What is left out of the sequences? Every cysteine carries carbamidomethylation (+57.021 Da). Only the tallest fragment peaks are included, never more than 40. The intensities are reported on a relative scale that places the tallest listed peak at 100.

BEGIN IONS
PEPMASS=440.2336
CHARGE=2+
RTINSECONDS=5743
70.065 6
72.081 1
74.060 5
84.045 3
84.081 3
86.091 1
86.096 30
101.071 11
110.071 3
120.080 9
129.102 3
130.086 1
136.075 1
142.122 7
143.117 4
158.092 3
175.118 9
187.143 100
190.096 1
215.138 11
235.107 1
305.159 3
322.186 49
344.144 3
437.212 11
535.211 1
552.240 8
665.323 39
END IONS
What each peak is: 175.118 -> y1 +R, 322.186 -> y2 +F, 437.212 -> y3 +D, 552.240 -> y4 +D, 665.323 -> y5 +L, 215.138 -> b2 +TI, 158.092 -> y1-NH3, 305.159 -> y2-NH3, 535.211 -> y4-NH3, 74.060 -> a1, 187.143 -> a2, 344.144 -> int(LDD), 86.096 -> imm(L/I), 120.080 -> imm(F)
Potential peptides:
1. TILDDFR, probability 0.99
Chemical formula: C39H62N10O13
Theoretical neutral mass: 878.4498 Da
Share of listed intensity explained: 86%
Bonds covered: 5 of 6
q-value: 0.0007
From protein: dolichyl-diphosphooligosaccharide--protein glycotransferase (MEDL_23348, A0A8S3RIK5)
Location: 533-539
Species: Mytilus edulis
Neutral mass: 878.453 Da
Residues whose order the peaks leave open: T1-I2

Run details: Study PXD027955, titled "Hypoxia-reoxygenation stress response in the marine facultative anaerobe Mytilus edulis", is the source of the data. Species: Mytilus edulis. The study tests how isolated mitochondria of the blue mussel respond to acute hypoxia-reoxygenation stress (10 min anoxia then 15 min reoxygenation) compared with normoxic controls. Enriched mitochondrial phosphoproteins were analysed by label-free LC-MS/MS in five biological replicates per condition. Experimental condition: material: digestive gland mitochondria; extract: phosphoprotein enrichment; treatment: hypoxia-reoxygenation (10 min anoxia, 15 min reoxygenation). Digestion: trypsin. Recorded on Q Exactive.